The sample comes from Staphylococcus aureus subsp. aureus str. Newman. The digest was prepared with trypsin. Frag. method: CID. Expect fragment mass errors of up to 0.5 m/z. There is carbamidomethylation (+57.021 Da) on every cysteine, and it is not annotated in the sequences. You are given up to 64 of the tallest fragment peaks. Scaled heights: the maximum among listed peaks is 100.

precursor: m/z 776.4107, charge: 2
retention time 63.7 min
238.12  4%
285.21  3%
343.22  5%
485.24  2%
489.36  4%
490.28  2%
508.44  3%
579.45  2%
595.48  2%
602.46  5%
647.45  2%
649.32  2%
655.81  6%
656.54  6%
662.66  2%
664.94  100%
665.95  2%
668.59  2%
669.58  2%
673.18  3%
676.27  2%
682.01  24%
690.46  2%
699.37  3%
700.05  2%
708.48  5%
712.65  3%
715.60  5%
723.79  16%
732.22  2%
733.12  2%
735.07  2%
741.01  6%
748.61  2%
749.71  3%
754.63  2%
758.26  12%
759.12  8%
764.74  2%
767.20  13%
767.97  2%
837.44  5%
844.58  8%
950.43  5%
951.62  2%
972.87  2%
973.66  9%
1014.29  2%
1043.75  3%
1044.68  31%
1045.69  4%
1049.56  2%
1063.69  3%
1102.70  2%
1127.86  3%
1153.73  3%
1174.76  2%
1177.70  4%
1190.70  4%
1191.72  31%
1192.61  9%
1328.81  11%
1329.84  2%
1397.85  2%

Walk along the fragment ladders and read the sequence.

Taking the precursor at m/z 776.4107 with its charge of 2+, we get a neutral mass of 1550.807 Da.

y ladder (C-terminus first), start = water + proton (19.018):
y? 489.36: +470.34 = a gap, not read here
y? 602.46: +113.10 = L/I
y? 715.60: +113.14 = L/I
y? 844.58: +128.98 = E
y? 973.66: +129.08 = E
y? 1044.68: +71.02 = A
y? 1191.72: +147.04 = F
y? 1328.81: +137.09 = H
Step from the last y ion to MH+: 223.00 = a gap, not read here

Series: b; read from: N-terminus; start: a proton (1.007):
b? 508.44: +507.43 = a gap, not read here
b? 579.45: +71.01 = A
b? 708.48: +129.03 = E
b? 837.44: +128.96 = E
b? 1063.69: +226.25 = a mass that would fit E + P, or L/I + L/I
b? 1177.70: +114.01 = N
b? 1397.85: +220.15 = a mass that would fit G + Y
Remaining mass between the last b ion and MH+ - H2O: 135.95 = a gap, not read here

From these steps alone: (223.00 Da)HFAEELLN(220.15 Da)(135.95 Da). Each L may be isoleucine.

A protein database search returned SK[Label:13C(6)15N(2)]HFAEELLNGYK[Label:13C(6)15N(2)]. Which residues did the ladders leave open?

The gap of 223.00 is SK[Label:13C(6)15N(2)], calculated 223.141.
The gap of 220.15 is GY, calculated 220.085.
The gap of 135.95 is K[Label:13C(6)15N(2)], calculated 136.109.
Whole peptide: calculated 1550.806 Da, measured 1550.807.

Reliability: very high
Peak annotations: y11^2 at 664.94; y9 at 1044.68; y10 at 1191.72; precursor-H2O^2 at 767.20; y11 at 1328.81; y10 iso1 at 1192.61; y8 at 973.66; y7 at 844.58; y5 at 602.46; y6 at 715.60; b6 at 708.48; b3-H2O at 343.22; b7 at 837.44; y4 at 489.36; b10 at 1177.70; b4 at 508.44; b9 at 1063.69; b5 at 579.45; b6-H2O at 690.46; y11 iso1 at 1329.84; b12 at 1397.85